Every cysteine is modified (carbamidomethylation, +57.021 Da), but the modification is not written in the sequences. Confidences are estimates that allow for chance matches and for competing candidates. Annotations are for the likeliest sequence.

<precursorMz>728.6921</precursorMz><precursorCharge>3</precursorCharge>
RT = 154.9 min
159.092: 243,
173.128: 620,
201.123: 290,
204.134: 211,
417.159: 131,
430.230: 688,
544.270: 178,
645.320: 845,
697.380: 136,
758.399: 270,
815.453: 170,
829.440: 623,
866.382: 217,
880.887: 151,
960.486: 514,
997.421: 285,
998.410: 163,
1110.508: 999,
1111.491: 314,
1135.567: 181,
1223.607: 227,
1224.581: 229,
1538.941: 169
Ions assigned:
645.320 → y(6)
430.230 → y(4)
829.440 → y(8)
960.486 → y(9)
1111.491 → b(9)
758.399 → y(7)
159.092 → Imm-W
1224.581 → b(10)
204.134 → y(2)
544.270 → y(5)
998.410 → b(8)
Suggested sequence: [Formyl]-EGWLAEHM[Oxidation]LIMALTNPEGK, 70%
Precursor neutral mass: 2183.054 Da

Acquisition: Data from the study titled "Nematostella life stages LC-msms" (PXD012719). The analysed material came from Nematostella vectensis. The proteins had been digested by trypsin. Which instrument and fragmentation? Q Exactive and HCD.